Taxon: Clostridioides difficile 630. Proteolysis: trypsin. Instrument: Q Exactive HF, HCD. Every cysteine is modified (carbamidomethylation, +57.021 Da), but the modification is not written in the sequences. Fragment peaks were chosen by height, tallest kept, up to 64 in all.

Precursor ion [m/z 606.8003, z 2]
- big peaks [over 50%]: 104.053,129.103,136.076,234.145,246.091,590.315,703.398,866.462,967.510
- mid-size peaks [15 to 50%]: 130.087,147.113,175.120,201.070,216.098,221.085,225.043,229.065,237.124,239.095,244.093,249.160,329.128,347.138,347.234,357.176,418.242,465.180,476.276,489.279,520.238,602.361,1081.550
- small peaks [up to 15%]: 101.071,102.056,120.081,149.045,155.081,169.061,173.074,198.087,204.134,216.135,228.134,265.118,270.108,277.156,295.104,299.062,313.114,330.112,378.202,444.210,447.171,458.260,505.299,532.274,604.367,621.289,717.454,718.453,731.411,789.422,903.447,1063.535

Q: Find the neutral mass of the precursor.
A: With 1.00728 as the proton mass, (m/z − 1.00728) × 2 = 1211.586 Da.

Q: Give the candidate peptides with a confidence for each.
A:
1. MNTYLNEISK: near certain

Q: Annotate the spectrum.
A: 147.113 [y1], 234.145 [y2], 476.276 [y4], 590.315 [y5], 703.398 [y6], 866.462 [y7], 967.510 [y8], 1081.550 [y9], 246.091 [b2], 347.138 [b3], 129.103 [y1-H2O], 130.087 [y1-NH3], 216.135 [y2-H2O], 458.260 [y4-H2O], 1063.535 [y9-H2O], 532.274 [y9-H2O^2], 229.065 [b2-NH3], 329.128 [b3-H2O], 330.112 [b3-NH3], 198.087 [internal NT-H2O], 216.098 [internal NT], 228.134 [internal LN], 237.124 [internal TY-CO], 244.093 [internal NE], 249.160 [internal YL-CO], 265.118 [internal TY], 277.156 [internal YL], 357.176 [internal LNE], 378.202 [internal TYL], 444.210 [internal NEIS], 520.238 [internal YLNE], 102.056 [imm E], 104.053 [imm M], 136.076 [imm Y]

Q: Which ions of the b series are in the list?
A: b2 and b3.

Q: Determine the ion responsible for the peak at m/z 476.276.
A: The peak at m/z 476.276 belongs to y4, i.e. the last 4 residues (EISK), charge 1+.